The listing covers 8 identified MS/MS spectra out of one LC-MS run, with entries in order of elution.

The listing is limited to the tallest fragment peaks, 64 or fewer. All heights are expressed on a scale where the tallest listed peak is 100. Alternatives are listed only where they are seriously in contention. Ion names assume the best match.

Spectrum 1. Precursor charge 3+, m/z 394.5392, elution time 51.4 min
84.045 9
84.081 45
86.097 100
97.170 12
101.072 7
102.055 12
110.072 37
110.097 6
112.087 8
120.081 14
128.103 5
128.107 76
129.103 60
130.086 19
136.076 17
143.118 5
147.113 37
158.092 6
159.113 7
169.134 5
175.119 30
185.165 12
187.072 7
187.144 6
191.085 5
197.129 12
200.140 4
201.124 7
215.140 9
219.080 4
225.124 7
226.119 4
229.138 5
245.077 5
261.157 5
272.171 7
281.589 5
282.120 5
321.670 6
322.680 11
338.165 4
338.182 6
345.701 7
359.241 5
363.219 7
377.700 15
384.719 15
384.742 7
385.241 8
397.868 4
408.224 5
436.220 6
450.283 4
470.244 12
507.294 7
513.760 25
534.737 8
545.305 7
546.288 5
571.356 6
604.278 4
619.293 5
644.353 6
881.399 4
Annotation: 147.113 (y(1) +K), 261.157 (y(2) +N), 408.224 (y(3) +F), 507.294 (y(4) +V), 644.353 (y(5) +H), 322.680 (y(5)++), 470.244 (y(8)++ +SAH), 513.760 (y(9)++ +S), 338.165 (b(6)++), 129.103 (y(1)-H2O), 130.086 (y(1)-NH3), 225.124 (b(2)-H2O), 128.107 (a(1)), 215.140 (a(2)), 84.081 (immonium K-NH3), 86.097 (immonium L/I), 110.072 (immonium H), 120.081 (immonium F)
Candidate sequences:
- [Acetyl]-LSSAHHVFNK (confidence 0.90)
Elemental formula: C53H80N16O15 | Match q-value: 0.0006 | Neutral mass: 1180.596 Da | Residues the ladder does not order: S3-H5

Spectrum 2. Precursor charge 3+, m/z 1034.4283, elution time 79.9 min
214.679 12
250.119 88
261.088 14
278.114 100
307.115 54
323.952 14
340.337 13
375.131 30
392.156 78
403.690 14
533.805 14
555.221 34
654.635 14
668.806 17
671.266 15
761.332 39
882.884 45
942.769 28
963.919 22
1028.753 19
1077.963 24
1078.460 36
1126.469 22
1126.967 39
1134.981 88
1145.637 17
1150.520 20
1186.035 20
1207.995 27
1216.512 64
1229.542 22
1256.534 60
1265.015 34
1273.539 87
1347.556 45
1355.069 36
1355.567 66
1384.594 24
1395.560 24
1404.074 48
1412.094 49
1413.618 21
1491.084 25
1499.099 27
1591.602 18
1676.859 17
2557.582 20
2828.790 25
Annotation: 1256.534 (y(11)), 1384.594 (y(12) +Q), 761.332 (y(13)++ +H), 963.919 (y(16)++ +YNQ), 1077.963 (y(18)++ +NN), 1134.981 (y(19)++ +N), 1216.512 (y(20)++ +Y), 1273.539 (y(21)++ +N), 1355.069 (y(22)++ +Y), 1412.094 (y(23)++ +N), 278.114 (b(2) +NY), 392.156 (b(3) +N), 555.221 (b(4) +Y), 1126.469 (y(19)-NH3++), 1207.995 (y(20)-NH3++), 1265.015 (y(21)-NH3++), 261.088 (b(2)-NH3), 375.131 (b(3)-NH3), 250.119 (a(2)), 1078.460 (y(18)++ iso1), 1126.967 (y(19)-NH3++ iso1), 1355.567 (y(22)++ iso1)
Candidate sequences:
- NYNYNYNNNYNQHQGGGYQNNYNNR as its M+1 isotope (confidence 0.90)
Elemental formula: C131H174N44O46 | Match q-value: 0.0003 | From protein: 5'-3' exoribonuclease 2 homolog (Rat1, Q9VM71) | Position in protein: 834-858 | Neutral mass: 3100.263 Da (M+1 peak) | Residues the ladder does not order: N1-Y2, Y10-Q12, G15-R25

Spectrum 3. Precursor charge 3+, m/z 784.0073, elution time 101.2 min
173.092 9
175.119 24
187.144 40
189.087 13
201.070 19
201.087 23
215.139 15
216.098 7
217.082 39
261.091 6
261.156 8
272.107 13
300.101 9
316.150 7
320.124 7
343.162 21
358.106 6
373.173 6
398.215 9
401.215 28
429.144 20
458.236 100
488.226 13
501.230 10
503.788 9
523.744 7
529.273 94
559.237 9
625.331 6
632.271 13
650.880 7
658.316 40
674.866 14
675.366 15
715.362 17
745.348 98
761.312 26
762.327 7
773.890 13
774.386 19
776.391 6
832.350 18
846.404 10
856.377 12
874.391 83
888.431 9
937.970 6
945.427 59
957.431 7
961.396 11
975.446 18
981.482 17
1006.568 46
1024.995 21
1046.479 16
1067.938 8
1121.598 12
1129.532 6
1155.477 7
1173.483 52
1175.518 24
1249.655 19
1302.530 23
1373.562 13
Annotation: 175.119 (y(1) +R), 401.215 (y(3) +PE), 458.236 (y(4) +G), 529.273 (y(5) +A), 658.316 (y(6) +E), 745.348 (y(7) +S), 874.391 (y(8) +E), 945.427 (y(9) +A), 1173.483 (y(10) +C[Nethylmaleimide]), 1302.530 (y(11) +E), 1373.562 (y(12) +A), 215.139 (b(2) +TI), 715.362 (b(7)), 846.404 (b(8) +M), 975.446 (b(9) +E), 488.226 (b(9)++), 1046.479 (b(10) +A), 523.744 (b(10)++), 1175.518 (b(11) +E), 856.377 (y(8)-H2O), 1155.477 (y(10)-H2O), 957.431 (b(9)-H2O), 187.144 (a(2)), 173.092 (internal-EA-CO), 189.087 (internal-ES-CO), 201.087 (internal-EA), 217.082 (internal-ES), 261.091 (internal-ME), 272.107 (internal-C[Nethylmaleimide]A-CO), 300.101 (internal-C[Nethylmaleimide]A), 358.106 (internal-EC[Nethylmaleimide]), 429.144 (internal-AEC[Nethylmaleimide])
Candidate sequences:
- TIKEGADMEAEC[Nethylmaleimide]AESEAGPER as its M+2 isotope (confidence 0.99)
Elemental formula: C94H150N26O40S2 | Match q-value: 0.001 | From protein: Ubiquitin carboxyl-terminal hydrolase (Usp5, Q9VZU7) | Position in protein: 77-97 | Neutral mass: 2349.000 Da (M+2 peak) | Residues the ladder does not order: T1-I2, K3-D7, P19-E20

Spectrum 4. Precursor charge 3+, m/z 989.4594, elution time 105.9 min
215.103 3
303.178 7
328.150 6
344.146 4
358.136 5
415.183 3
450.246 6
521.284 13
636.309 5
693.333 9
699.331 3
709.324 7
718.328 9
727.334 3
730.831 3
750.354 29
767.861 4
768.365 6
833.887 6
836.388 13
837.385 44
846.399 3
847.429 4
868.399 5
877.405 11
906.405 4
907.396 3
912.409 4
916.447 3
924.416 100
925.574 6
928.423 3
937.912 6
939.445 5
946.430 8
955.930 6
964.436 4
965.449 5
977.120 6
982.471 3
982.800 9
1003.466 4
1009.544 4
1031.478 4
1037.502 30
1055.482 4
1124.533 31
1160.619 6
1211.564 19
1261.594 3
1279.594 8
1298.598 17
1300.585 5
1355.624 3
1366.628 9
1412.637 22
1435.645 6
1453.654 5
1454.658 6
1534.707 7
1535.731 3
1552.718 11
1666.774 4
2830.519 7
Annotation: 303.178 (y(2) +QR), 450.246 (y(3) +F), 521.284 (y(4) +A), 636.309 (y(5) +D), 693.333 (y(6) +G), 750.354 (y(7) +G), 837.385 (y(8) +S), 924.416 (y(9) +S), 1037.502 (y(10) +I), 1124.533 (y(11) +S), 1211.564 (y(12) +S), 1298.598 (y(13) +S), 1412.637 (y(14) +N), 215.103 (b(2) +VD), 344.146 (b(3) +E), 415.183 (b(4) +A), 699.331 (b(7) +GNL), 836.388 (b(8) +H), 1279.594 (b(13)), 1366.628 (b(14) +S), 1453.654 (b(15) +S), 727.334 (b(15)++), 1552.718 (b(16) +V), 1666.774 (b(17) +N), 833.887 (b(17)++), 877.405 (b(18)++ +S), 964.436 (b(20)++ +SS), 906.405 (y(9)-H2O), 907.396 (y(9)-NH3), 1435.645 (b(15)-H2O), 718.328 (b(15)-H2O++), 1534.707 (b(16)-H2O), 767.861 (b(16)-H2O++), 868.399 (b(18)-H2O++), 912.409 (b(19)-NH3++), 955.930 (b(20)-NH3++), 1055.482 (b(22)-H2O++), 768.365 (b(16)-H2O++ iso1), 1454.658 (b(15) iso1)
Candidate sequences:
- VDEAGNLHPTSSASSVNSSSISSGGDAFQR as its M+2 isotope (confidence 0.99)
Elemental formula: C120H190N38O50 | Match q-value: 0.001 | From protein: Lysosomal-trafficking regulator (mv, Q9W060) | Position in protein: 3263-3292 | Neutral mass: 2965.356 Da (M+2 peak) | Residues the ladder does not order: V1-D2, G5-L7, P9-A13, Q29-R30

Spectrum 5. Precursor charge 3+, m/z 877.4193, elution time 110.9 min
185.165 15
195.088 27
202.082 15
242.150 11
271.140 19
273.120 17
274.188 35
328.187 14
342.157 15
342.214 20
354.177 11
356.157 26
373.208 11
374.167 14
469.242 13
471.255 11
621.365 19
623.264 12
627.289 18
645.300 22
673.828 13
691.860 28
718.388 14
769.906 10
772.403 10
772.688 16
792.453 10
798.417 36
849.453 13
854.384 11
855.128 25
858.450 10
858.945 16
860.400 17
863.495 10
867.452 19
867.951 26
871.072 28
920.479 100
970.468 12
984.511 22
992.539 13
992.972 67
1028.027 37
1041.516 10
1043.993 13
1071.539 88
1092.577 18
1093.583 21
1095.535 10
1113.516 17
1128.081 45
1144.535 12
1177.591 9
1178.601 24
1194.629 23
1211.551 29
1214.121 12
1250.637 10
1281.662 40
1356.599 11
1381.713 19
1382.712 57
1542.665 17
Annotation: 970.468 (y(9)), 1041.516 (y(10) +A), 673.828 (y(13)++ +FGT), 992.972 (y(19)++), 1144.535 (y(22)++ +TTT), 195.088 (b(2) +HG), 342.157 (b(3) +F), 645.300 (b(6) +TTT), 627.289 (b(6)-H2O), 871.072 (precursor-H2O+++)
Candidate sequences:
- HGFTTTPPLSDEFGTAHNSNVNASK as its M+1 isotope (confidence 0.85)
Elemental formula: C113H169N33O40 | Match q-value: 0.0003 | Neutral mass: 2629.236 Da (M+1 peak) | Residues the ladder does not order: H1-G2, P7-E12, F13-T15, H17-K25

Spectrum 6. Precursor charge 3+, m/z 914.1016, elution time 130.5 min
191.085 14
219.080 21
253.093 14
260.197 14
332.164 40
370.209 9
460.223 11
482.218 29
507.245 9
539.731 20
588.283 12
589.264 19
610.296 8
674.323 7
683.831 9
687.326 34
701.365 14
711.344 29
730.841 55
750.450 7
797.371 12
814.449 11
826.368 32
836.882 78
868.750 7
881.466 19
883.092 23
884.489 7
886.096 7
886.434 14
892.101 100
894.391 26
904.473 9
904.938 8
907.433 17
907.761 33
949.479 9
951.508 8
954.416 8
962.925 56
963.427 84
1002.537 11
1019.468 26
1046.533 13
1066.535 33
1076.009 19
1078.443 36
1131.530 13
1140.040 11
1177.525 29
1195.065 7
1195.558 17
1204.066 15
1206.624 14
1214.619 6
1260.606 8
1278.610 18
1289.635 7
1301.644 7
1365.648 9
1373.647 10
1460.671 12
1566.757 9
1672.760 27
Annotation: 610.296 (y(5)), 711.344 (y(6) +T), 826.368 (y(7) +D), 963.427 (y(8) +H), 482.218 (y(8)++), 539.731 (y(9)++ +D), 1177.525 (y(10) +V), 589.264 (y(10)++), 1373.647 (y(12) +PV), 687.326 (y(12)++), 1460.671 (y(13) +S), 730.841 (y(13)++), 1672.760 (y(15) +PD), 836.882 (y(15)++), 894.391 (y(16)++ +D), 962.925 (y(17)++ +H), 1019.468 (y(18)++ +I), 1076.009 (y(19)++ +L), 1140.040 (y(20)++ +Q), 1204.066 (y(21)++ +Q), 1260.606 (y(22)++ +I), 219.080 (b(2) +M[Oxidation]A), 332.164 (b(3) +I), 460.223 (b(4) +Q), 588.283 (b(5) +Q), 701.365 (b(6) +L), 814.449 (b(7) +I), 951.508 (b(8) +H), 1066.535 (b(9) +D), 1278.610 (b(11) +PD), 1365.648 (b(12) +S), 954.416 (y(17)-NH3++), 1131.530 (y(20)-NH3++), 1195.065 (y(21)-H2O++), 1195.558 (y(21)-NH3++), 750.450 (b(7)-CH4SO), 1002.537 (b(9)-CH4SO), 1214.619 (b(11)-CH4SO), 1301.644 (b(12)-CH4SO), 674.323 (b(12)-H2O++), 191.085 (a(2)), 892.101 (precursor-CH4SO+++), 907.433 (precursor-H2O+++), 907.761 (precursor-NH3+++), 253.093 (internal-HD), 370.209 (internal-IQQ)
Candidate sequences:
- M[Oxidation]AIQQLIHDPDSPVVDHDTSNFSR as its M+2 isotope (confidence 0.99)
Elemental formula: C116H180N34O41S | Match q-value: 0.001 | From protein: GH16847p (Tbc1d8-9, Q9VP46) | Position in protein: 237-260 | Neutral mass: 2739.283 Da (M+2 peak) | Residues the ladder does not order: M1-A2, P10-D11, P13-V14, S20-R24

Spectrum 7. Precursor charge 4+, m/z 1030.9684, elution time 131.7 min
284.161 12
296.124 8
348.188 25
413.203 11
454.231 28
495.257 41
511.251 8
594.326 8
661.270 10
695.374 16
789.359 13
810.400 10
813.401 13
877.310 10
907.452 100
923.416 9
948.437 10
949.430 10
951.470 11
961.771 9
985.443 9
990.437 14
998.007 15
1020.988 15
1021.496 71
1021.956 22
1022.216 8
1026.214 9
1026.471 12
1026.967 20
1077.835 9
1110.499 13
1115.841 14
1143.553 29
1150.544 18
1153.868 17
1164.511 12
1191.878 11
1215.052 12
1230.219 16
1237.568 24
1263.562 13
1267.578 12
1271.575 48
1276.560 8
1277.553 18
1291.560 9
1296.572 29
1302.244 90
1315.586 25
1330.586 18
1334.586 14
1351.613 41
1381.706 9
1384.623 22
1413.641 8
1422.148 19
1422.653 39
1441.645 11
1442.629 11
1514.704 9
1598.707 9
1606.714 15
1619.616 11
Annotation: 348.188 (y(3) +SNK), 495.257 (y(4) +F), 594.326 (y(5) +V), 695.374 (y(6) +T), 810.400 (y(7) +D), 907.452 (y(8) +P), 454.231 (y(8)++), 1021.496 (y(9) +N), 511.251 (y(9)++), 1150.544 (y(10) +E), 1237.568 (y(11) +S), 1351.613 (y(12) +N), 789.359 (y(14)++ +PE), 1143.553 (y(20)++), 1422.148 (y(25)++), 948.437 (y(25)+++), 1514.704 (y(27)++ +GK), 1115.841 (y(30)+++ +DSD), 1191.878 (y(32)+++ +DI), 1230.219 (y(33)+++ +D), 1302.244 (y(35)+++ +SE), 661.270 (b(6)), 1276.560 (b(12)), 1271.575 (b(23)++), 1384.623 (b(25)++ +PE), 923.416 (b(25)+++), 1441.645 (b(26)++ +N), 990.437 (b(27)+++ +S), 1606.714 (b(29)++ +EN), 1334.586 (y(12)-NH3), 1413.641 (y(25)-NH3++), 284.161 (b(3)-H2O), 413.203 (b(4)-H2O), 1026.214 (precursor-NH3++++), 1026.471 (precursor-NH3++++ iso1), 1277.553 (b(12) iso1), 1422.653 (y(25)++ iso1)
Candidate sequences:
- ITSEDDIDSDGKPEESDVRPLENPENSENPDTVFSNK as its M+2 isotope (confidence 0.99)
Elemental formula: C170H264N46O73 | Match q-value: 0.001 | From protein: Protein windpipe (wdp, Q9W266) | Position in protein: 351-387 | Neutral mass: 4119.844 Da (M+2 peak) | Residues the ladder does not order: I1-T2, S3-E4, D8-D10, G11-K12, P13-D17, V18-N23, P24-E25, S35-K37

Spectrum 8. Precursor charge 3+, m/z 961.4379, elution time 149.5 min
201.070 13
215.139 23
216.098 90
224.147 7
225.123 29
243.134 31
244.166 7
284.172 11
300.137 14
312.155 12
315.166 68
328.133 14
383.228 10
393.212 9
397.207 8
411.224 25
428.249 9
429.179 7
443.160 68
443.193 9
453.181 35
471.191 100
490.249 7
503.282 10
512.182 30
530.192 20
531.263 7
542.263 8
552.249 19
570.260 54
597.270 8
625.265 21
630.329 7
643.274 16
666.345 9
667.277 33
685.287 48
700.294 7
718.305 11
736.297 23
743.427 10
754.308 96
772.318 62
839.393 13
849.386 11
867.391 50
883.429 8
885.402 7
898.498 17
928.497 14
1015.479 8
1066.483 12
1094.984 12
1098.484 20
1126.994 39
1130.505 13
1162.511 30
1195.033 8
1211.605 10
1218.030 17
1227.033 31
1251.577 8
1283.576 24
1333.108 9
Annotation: 503.282 (y(4)), 666.345 (y(5) +Y), 1015.479 (y(7) +WY), 1130.505 (y(8) +D), 1098.484 (y(17)++), 1126.994 (y(18)++ +G), 1162.511 (y(19)++ +A), 1227.033 (y(20)++ +E), 1283.576 (y(21)++ +I), 1333.108 (y(22)++ +V), 216.098 (b(2) +TN), 315.166 (b(3) +V), 428.249 (b(4) +I), 1066.483 (y(17)-CH4SO++), 1195.033 (y(20)-CH4SO++), 1218.030 (y(20)-H2O++), 1251.577 (y(21)-CH4SO++), 411.224 (b(4)-NH3), 867.391 (b(16)-NH3++)
Candidate sequences:
- TNVIEAGPNM[Oxidation]GTYEEKDWYYNIEK as its M+2 isotope (confidence 0.90)
Elemental formula: C128H186N30O44S | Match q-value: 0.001 | Neutral mass: 2881.292 Da (M+2 peak) | Residues the ladder does not order: T1-N2, P8-K16, W18-Y19, N21-K24

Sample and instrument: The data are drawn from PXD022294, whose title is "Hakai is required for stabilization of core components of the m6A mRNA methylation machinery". The sample material stems from Drosophila melanogaster. Recorded for this sample: strain: S2R+; material: cells; genotype: control knockdown (lacZ dsRNA). Proteins were digested with trypsin. The instrument in this experiment was Q Exactive Plus; ions were fragmented by HCD.